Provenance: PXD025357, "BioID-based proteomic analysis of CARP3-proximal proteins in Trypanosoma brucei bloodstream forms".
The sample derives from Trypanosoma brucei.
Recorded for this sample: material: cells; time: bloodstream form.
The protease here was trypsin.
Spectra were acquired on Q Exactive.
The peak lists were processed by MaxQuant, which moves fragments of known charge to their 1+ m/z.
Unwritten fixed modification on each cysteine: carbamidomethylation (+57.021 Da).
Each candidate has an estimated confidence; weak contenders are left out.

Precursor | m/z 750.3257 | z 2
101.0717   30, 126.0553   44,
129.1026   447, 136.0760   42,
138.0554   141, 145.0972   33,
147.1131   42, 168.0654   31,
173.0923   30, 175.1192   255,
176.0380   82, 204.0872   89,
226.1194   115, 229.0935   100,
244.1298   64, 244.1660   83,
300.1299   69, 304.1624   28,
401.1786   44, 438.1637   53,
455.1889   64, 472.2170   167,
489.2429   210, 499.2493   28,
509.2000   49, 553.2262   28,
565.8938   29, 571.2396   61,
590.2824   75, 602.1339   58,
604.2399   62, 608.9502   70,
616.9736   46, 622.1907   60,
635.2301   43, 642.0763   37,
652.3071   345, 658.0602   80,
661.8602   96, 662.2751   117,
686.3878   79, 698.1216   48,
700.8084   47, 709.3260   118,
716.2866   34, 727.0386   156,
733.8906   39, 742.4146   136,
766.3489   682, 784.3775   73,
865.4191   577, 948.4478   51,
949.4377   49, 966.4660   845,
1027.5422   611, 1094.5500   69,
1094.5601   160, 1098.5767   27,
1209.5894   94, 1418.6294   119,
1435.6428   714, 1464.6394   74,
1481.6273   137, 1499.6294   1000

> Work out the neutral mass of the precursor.
By the relation M = (m/z − 1.00728) × 2, M is 1498.637 Da.

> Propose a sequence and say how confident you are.
[Formyl]-M[Oxidation]DDKTVNYGQER
P(correct): 90%

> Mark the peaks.
imm Q = 101.0717; imm Y = 136.0760; y1 = 175.1192; b1 = 176.0380; y2 = 304.1624; y4-17 = 472.2170; y4 = 489.2429; b5-64 = 571.2396; b5 = 635.2301; y5 = 652.3071; b6-18 = 716.2866; y6 = 766.3489; y7 = 865.4191; y8-18 = 948.4478; y8-17 = 949.4377; y8 = 966.4660; y9 = 1094.5601; y10 = 1209.5894